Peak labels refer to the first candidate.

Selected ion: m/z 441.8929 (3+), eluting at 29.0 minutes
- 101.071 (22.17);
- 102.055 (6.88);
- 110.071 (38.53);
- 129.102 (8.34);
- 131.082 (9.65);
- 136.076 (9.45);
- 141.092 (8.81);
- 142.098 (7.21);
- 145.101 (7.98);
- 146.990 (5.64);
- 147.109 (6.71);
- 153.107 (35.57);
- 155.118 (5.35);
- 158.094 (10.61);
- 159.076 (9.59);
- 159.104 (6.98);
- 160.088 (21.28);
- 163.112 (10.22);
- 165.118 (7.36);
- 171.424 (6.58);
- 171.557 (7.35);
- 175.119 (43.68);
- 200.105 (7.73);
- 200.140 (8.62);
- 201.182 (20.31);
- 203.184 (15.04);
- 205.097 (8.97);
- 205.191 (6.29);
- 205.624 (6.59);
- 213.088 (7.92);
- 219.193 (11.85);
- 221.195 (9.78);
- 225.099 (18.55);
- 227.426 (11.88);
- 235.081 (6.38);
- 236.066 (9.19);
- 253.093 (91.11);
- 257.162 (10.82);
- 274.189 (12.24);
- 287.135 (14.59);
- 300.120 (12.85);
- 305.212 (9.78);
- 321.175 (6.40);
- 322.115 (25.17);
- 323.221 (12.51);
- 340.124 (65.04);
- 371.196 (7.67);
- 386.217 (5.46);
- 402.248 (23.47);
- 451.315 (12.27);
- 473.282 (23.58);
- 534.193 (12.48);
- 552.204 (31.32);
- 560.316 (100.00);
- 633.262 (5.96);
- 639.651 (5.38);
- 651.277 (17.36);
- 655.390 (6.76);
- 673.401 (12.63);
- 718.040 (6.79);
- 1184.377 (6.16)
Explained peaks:
y1 +R: 175.119
y2 +V: 274.189
y3 +Q: 402.248
y4 +A: 473.282
y5 +S: 560.316
y6 +L: 673.401
b2 +DH: 253.093
b3 +S: 340.124
b5 +PD: 552.204
b6 +V: 651.277
y1-NH3: 158.094
y2-NH3: 257.162
y6-H2O: 655.390
b2-H2O: 235.081
b3-H2O: 322.115
b5-H2O: 534.193
b6-H2O: 633.262
a2: 225.099
internal SA-CO: 131.082
internal SA: 159.076
internal AQ: 200.105
internal PD: 213.088
internal SAQ: 287.135
internal SPD: 300.120
imm. Q: 101.071
imm. H: 110.071
Ranking:
* DHSPDVLSAQVR [99%]
Mods: none; Molecular formula: C55H90N18O20; Calculated monoisotopic mass: 1322.6579 Da; Bond coverage: 9 of 11; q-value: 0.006; Precursor neutral mass: 1322.657 Da; Residues whose order the peaks leave open: D1-H2, P4-D5

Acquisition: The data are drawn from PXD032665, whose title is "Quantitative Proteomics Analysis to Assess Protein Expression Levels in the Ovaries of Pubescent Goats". Species: Capra hircus. Recorded for this sample: strain: Anhui white goat; material: ovary; itraq mix: prepubertal and pubertal ovaries. The protease here was trypsin. The instrument in this experiment was Q Exactive HF.